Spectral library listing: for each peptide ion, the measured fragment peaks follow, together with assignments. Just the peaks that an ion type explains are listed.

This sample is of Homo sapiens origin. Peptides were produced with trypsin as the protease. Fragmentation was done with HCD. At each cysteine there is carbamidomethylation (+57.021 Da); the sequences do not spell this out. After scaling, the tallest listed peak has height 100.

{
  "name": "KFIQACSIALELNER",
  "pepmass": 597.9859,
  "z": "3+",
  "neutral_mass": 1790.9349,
  "peaks": {"101.071": [9, "imm. Q"], "102.055": [15, "imm. E"], "120.081": [66, "imm. F"], "133.043": [11, "imm. C(cam)"], "157.134": [32, "internal-IA-CO"], "173.129": [26, "internal-SI-CO"], "175.119": [27, "y1"], "185.129": [30, "internal-IA"], "201.124": [14, "internal-SI"], "215.140": [22, "internal-LE-CO"], "228.133": [5, "internal-LN"], "243.134": [13, "internal-LE"], "314.170": [17, "internal-ALE"], "418.206": [35, "y3"], "465.746": [5, "b8-H2O 2+"], "517.313": [11, "b4"], "531.288": [76, "y4"], "588.351": [11, "b5"], "642.319": [9, "y5-H2O"], "660.330": [100, "y5"], "748.379": [12, "b6"], "773.416": [82, "y6"], "817.401": [23, "b7-H2O"], "835.410": [42, "b7"], "844.454": [93, "y7"], "948.493": [22, "b8"], "957.529": [12, "y8"], "1019.537": [27, "b9"]}
}
Confidence in the match: 0.99